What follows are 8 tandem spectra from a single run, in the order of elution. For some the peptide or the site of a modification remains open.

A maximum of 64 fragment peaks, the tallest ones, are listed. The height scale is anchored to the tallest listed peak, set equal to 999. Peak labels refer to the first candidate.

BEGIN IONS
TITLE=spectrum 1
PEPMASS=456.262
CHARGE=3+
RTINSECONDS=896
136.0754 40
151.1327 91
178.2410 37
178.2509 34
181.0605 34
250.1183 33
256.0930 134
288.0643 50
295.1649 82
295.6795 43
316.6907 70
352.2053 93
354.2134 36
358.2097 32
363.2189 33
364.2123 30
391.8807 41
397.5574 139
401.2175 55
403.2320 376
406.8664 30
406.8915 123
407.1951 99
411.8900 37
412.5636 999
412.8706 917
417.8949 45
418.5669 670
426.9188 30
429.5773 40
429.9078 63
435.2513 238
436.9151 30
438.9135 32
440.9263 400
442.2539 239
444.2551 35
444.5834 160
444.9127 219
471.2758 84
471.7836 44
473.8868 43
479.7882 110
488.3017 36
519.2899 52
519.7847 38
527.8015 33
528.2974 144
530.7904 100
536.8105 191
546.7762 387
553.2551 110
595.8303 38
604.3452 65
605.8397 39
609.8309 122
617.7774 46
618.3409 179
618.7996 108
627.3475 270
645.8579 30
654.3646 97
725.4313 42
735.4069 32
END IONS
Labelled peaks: 136.0754 is imm Y, 295.1649 is y2, 316.6907 is b4++, 471.2758 is b7-NH3++, 479.7882 is b7++, 519.2899 is y4-H2O, 527.8015 is b8-H2O++, 528.2974 is b8-NH3++, 536.8105 is b8++, 605.8397 is y9++, 609.8309 is b9-NH3++, 618.3409 is b9++, 735.4069 is y6
Best hit: RRYRPTKNYL
Confidence in the match: probable
Intensity explained: 14% | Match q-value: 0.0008 | Measured neutral mass: 1365.764 Da

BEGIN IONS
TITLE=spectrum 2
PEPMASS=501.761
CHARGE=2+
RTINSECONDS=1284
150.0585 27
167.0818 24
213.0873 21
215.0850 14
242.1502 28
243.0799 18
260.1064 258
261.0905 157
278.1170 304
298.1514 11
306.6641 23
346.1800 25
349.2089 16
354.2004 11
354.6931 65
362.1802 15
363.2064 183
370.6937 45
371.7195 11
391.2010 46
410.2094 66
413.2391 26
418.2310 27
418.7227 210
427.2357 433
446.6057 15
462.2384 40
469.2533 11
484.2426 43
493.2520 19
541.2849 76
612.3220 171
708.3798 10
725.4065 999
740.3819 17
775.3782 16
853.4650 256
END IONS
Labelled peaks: 150.0585 is y1, 242.1502 is internal-IQ, 260.1064 is y2-H2O, 261.0905 is y2-NH3, 278.1170 is y2, 298.1514 is b6-NH3++, 306.6641 is b6++, 354.2004 is b7-H2O++, 354.6931 is b7-NH3++, 363.2064 is b7++, 391.2010 is y3, 418.2310 is b8-H2O++, 418.7227 is b8-NH3++, 427.2357 is b8++, 462.2384 is y4, 493.2520 is precursor-NH3++, 541.2849 is b5, 612.3220 is b6, 708.3798 is b7-NH3, 725.4065 is b7, 775.3782 is y7, 853.4650 is b8
Best hit: ARANQAIQM
Confidence in the match: secure
Intensity explained: 90% | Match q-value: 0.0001 | Measured neutral mass: 1001.507 Da

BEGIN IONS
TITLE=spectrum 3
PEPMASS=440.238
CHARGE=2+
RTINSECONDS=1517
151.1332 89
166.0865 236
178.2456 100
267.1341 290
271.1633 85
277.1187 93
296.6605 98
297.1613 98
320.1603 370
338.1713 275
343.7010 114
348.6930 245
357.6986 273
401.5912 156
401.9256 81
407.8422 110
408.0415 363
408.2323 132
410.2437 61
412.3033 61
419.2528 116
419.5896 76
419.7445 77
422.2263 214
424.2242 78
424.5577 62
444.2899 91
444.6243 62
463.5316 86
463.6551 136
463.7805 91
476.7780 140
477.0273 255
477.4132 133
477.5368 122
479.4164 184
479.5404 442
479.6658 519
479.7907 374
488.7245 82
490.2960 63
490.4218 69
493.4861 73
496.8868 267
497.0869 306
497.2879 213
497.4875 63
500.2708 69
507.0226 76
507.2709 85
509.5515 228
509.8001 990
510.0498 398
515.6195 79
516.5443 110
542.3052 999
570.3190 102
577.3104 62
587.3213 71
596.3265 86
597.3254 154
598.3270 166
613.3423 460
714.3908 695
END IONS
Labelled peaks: 166.0865 is y1, 267.1341 is y2, 320.1603 is y3-H2O, 338.1713 is y3, 348.6930 is b8-H2O++, 357.6986 is b8++, 542.3052 is b6, 613.3423 is b7, 714.3908 is b8
Best hit: ARSAGVATF
Confidence in the match: favoured
Next best: TGRGGLATF [outside chance]
More than one peptide fits the precursor and some of the fragments.
Measured neutral mass: 878.461 Da

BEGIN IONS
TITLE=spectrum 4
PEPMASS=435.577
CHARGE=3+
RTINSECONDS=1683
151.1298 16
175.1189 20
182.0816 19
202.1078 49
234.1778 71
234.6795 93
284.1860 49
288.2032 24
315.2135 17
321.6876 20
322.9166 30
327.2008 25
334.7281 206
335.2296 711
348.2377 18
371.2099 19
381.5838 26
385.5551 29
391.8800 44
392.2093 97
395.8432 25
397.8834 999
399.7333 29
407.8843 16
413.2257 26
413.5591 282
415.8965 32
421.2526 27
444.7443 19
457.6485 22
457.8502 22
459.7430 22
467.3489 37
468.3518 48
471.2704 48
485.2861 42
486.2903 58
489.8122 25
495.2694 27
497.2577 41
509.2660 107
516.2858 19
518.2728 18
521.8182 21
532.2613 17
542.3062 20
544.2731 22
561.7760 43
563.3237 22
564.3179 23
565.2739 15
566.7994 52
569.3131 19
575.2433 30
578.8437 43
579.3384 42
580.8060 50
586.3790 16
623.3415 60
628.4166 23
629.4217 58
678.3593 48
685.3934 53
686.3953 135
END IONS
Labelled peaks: 288.2032 is y2, 371.2099 is b6++, 444.7443 is b7++, 497.2577 is b4-NH3, 509.2660 is b8++, 564.3179 is y4, 678.3593 is y5
Best hit: RRNSINFERL
Confidence in the match: probable
Intensity explained: 6% | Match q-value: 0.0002 | Measured neutral mass: 1303.709 Da

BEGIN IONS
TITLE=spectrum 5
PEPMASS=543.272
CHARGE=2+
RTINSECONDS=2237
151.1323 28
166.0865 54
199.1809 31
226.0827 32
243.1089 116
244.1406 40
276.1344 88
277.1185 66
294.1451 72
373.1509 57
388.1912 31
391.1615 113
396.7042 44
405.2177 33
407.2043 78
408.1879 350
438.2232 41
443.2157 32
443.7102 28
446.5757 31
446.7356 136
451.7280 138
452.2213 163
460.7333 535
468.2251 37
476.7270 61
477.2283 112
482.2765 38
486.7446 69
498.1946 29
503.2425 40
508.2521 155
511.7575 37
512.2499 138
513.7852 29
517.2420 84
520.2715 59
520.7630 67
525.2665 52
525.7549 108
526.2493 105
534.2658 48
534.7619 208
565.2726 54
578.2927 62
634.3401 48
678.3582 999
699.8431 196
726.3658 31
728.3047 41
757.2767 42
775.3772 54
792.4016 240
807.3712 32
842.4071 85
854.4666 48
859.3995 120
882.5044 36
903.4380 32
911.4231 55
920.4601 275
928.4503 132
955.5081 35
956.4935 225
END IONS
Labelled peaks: 166.0865 is y1, 243.1089 is internal-NQ, 244.1406 is b2, 276.1344 is y2-H2O, 277.1185 is y2-NH3, 294.1451 is y2, 388.1912 is b7-NH3++, 391.1615 is y3-NH3, 396.7042 is b7++, 407.2043 is b3, 408.1879 is y3, 451.7280 is b8-H2O++, 452.2213 is b8-NH3++, 460.7333 is b8++, 508.2521 is b4, 534.2658 is precursor-H2O++, 534.7619 is precursor-NH3++, 565.2726 is b5, 578.2927 is y5, 678.3582 is b6, 775.3772 is b7-NH3, 792.4016 is b7, 842.4071 is y7, 903.4380 is b8-NH3, 920.4601 is b8
Best hit: SRYTGINQF
Confidence in the match: secure
Intensity explained: 62% | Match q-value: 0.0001 | Measured neutral mass: 1084.529 Da

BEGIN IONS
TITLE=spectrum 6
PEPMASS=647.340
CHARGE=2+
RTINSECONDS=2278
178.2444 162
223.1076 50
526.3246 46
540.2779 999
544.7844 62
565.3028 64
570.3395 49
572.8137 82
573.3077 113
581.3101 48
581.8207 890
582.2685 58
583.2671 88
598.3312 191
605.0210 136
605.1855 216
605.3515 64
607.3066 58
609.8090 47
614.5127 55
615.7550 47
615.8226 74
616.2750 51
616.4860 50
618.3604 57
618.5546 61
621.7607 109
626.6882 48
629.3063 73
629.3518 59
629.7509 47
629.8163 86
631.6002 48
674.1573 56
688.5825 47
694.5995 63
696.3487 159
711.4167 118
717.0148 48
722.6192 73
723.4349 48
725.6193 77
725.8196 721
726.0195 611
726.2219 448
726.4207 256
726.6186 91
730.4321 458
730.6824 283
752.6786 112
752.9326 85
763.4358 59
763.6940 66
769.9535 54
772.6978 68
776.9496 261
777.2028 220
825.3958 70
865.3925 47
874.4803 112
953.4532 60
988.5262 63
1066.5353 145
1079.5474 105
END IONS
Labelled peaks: 570.3395 is a5, 572.8137 is b9++, 581.3101 is b5-NH3, 583.2671 is y4, 598.3312 is b5, 696.3487 is y5, 711.4167 is b6, 825.3958 is y6, 874.4803 is b7, 953.4532 is y7, 988.5262 is b8, 1066.5353 is y8
Best hit: ARLQEIYNRM
Confidence in the match: probable
Intensity explained: 13% | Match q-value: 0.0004 | Measured neutral mass: 1292.665 Da

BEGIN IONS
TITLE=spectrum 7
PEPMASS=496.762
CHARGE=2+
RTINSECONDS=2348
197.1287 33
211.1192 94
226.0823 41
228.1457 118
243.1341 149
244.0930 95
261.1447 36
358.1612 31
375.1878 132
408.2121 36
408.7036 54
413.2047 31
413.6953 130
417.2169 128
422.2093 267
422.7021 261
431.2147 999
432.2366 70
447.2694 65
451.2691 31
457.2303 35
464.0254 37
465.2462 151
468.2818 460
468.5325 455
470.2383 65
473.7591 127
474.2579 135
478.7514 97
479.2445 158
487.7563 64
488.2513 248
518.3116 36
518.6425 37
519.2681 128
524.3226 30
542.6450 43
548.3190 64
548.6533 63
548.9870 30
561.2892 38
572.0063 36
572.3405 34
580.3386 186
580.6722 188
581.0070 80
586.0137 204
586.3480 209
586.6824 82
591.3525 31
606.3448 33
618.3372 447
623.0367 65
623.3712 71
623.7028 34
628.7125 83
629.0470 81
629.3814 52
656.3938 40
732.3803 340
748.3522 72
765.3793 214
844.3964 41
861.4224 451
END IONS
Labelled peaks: 211.1192 is b2-NH3, 226.0823 is internal-NE-H2O, 228.1457 is b2, 243.1341 is y2-H2O, 244.0930 is internal-NE, 261.1447 is y2, 358.1612 is y3-NH3, 375.1878 is y3, 422.2093 is b8-H2O++, 422.7021 is b8-NH3++, 431.2147 is b8++, 432.2366 is b4, 457.2303 is y4-NH3, 474.2579 is y4, 487.7563 is precursor-H2O++, 488.2513 is precursor-NH3++, 519.2681 is b5, 561.2892 is y5, 618.3372 is b6, 732.3803 is b7, 748.3522 is y7-NH3, 765.3793 is y7, 844.3964 is b8-NH3, 861.4224 is b8
Best hit: ARFGSVNEL
Confidence in the match: secure
Intensity explained: 54% | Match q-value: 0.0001 | Measured neutral mass: 991.509 Da

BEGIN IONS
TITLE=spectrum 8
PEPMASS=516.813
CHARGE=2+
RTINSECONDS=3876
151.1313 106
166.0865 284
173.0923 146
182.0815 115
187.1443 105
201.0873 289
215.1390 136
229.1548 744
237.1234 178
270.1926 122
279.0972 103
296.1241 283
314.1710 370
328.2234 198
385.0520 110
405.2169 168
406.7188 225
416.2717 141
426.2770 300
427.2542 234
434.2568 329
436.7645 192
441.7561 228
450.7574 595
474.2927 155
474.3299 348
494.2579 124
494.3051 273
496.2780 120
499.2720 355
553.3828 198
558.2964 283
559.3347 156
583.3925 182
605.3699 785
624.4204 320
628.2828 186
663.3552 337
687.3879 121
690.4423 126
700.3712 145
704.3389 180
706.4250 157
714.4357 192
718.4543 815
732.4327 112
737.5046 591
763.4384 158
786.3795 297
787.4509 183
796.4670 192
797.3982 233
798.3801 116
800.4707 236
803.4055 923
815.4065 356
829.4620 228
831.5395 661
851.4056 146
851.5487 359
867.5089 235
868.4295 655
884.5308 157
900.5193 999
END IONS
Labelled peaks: 182.0815 is y1, 270.1926 is b2, 279.0972 is y2-NH3, 296.1241 is y2, 426.2770 is b8++, 553.3828 is b5, 624.4204 is b6, 737.5046 is b7, 763.4384 is y7, 851.5487 is b8
Best hit: IRLGLALNY
Confidence in the match: probable
Intensity explained: 14% | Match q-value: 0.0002 | Measured neutral mass: 1031.611 Da

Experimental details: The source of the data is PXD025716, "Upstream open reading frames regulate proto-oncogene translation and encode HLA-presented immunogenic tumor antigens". Organism(s): Homo sapiens. Sample conditions: material: CD34-enriched hematopoietic progenitor cells from mobilized blood; clinical group: benign (no hematological malignancy); extract: HLA class I peptides (W6/32 immunoaffinity); method: nano-LC-MS/MS, Orbitrap Fusion Lumos, CID, positive. Keep in mind that nobody digested this sample with a protease before measuring it. Fragmented by CID.